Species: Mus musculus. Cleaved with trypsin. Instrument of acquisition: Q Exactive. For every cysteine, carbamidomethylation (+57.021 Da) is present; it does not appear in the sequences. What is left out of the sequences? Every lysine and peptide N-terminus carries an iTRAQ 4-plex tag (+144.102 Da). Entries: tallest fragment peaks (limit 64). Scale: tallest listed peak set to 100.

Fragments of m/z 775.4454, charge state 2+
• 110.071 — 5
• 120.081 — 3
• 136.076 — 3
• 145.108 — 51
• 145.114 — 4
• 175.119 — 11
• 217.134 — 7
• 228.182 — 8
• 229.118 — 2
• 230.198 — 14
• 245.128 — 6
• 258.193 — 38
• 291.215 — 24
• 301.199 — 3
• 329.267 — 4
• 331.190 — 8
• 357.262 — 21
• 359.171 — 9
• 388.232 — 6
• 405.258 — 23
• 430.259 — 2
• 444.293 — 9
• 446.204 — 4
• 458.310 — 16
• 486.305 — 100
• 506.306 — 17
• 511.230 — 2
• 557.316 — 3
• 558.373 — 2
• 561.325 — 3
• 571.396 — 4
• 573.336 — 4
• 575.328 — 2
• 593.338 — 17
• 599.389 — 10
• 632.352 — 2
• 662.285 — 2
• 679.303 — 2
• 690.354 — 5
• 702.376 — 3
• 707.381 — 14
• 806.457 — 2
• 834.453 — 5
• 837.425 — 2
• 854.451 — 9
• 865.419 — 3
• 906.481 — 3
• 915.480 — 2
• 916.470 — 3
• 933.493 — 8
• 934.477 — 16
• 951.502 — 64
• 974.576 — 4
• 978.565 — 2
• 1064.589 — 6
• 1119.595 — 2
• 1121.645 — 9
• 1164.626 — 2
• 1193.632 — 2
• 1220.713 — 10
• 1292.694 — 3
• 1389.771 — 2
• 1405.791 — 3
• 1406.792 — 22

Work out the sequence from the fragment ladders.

Charge 2+ and m/z 775.4454 put the neutral mass of the precursor at 1548.876 Da.

y ladder, read from the C-terminal end, beginning with water plus a proton (19.018):
y1 291.215: +272.197 = K(+144.10)
y2 405.258: +114.043 = N
y3 506.306: +101.048 = T
y4 593.338: +87.032 = S
y5 707.381: +114.043 = N
y6 854.451: +147.070 = F
y7 951.502: +97.051 = P
y8 1064.589: +113.087 = L/I
y9 1193.632: +129.043 = E
y10 1292.694: +99.062 = V
Subtracting the last y ion from MH+: 257.19 = L/I with the terminal +144.10

b ions: N-terminus first, starting mass one proton (1.007):
b1 258.193: +257.186 = L/I with the terminal +144.10
b2 357.262: +99.069 = V
b3 486.305: +129.043 = E
b4 599.389: +113.084 = L/I

Peptide matched to the spectrum: IVEIPFNSTNK, computed mass 1548.876 Da. The steps do not tell L from I, so the letters chosen there are not shown by the ladders.

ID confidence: firm
Annotation: {"291.215": "y1", "405.258": "y2", "506.306": "y3", "593.338": "y4", "707.381": "y5", "854.451": "y6", "951.502": "y7", "1064.589": "y8", "1193.632": "y9", "1292.694": "y10", "258.193": "b1", "357.262": "b2", "486.305": "b3", "599.389": "b4", "388.232": "y2-17", "575.328": "y4-18", "690.354": "y5-17", "837.425": "y6-17", "933.493": "y7-18", "934.477": "y7-17", "230.198": "a1", "329.267": "a2", "458.310": "a3", "571.396": "a4", "217.134": "internal PF-28", "229.118": "internal VE", "245.128": "internal PF", "359.171": "internal PFN", "446.204": "internal PFNS", "120.081": "Imm-F", "145.108": "tag ion"}